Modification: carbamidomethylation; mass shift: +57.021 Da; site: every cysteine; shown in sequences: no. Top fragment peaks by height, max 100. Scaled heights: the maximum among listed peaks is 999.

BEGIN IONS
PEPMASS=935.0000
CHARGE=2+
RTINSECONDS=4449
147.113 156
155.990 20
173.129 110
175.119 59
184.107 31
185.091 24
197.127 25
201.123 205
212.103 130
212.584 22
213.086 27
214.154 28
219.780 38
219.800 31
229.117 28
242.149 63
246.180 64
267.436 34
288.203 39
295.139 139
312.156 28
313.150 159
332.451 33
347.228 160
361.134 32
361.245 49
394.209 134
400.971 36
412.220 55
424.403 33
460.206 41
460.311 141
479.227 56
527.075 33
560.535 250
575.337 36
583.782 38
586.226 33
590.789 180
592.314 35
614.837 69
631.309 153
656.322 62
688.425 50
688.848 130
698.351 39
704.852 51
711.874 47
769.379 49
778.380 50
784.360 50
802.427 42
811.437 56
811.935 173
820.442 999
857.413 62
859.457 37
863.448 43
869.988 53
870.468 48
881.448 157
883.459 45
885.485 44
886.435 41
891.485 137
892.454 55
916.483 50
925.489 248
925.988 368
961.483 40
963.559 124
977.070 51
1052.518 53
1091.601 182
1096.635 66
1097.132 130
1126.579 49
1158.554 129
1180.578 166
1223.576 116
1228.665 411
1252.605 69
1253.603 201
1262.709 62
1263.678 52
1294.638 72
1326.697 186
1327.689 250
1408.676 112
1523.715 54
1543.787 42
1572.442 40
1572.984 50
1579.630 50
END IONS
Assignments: y1 = 147.113, int(PN-CO) = 184.107, int(VP) = 197.127, a2 = 201.123, int(PN) = 212.103, int(QL-CO) = 214.154, b2 = 229.117, int(QL) = 242.149, y2 = 246.180, int(PNT-H2O) = 295.139, int(PNT) = 313.150, y3 = 347.228, int(VPNT) = 412.220, y4 = 460.311, y5 = 575.337, b10^2 = 590.789, y10^2 = 614.837, y6 = 688.425, b12^2 = 704.852, y14-H2O^2 = 811.437, y14-NH3^2 = 811.935, y14^2 = 820.442, y15^2 = 869.988, prec-H2O^2 = 925.489, prec-NH3^2 = 925.988, y8 = 963.559, b9 = 1052.518, y9 = 1091.601, b10 = 1180.578, y10 = 1228.665, b12 = 1408.676
Proposed peptide: EVPNTVHQFQLDITVK as its M+1 isotope
Posterior probability: 0.90
Mods: none | Monoisotopic mass: 1866.9840 Da | Backbone bonds with an ion: 12 of 15 | Protein match: NADH dehydrogenase [ubiquinone] 1 alpha subcomplex subunit 6 (NDUFA6, P56556)

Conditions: Sample: Homo sapiens. The sample: strain: NB4; material: cells; medium: RPMI-1640; method: label-free nanoLC-MS/MS, Q Exactive, Top10 HCD. Digestion protease: trypsin. Tandem mass spectra were obtained by HCD.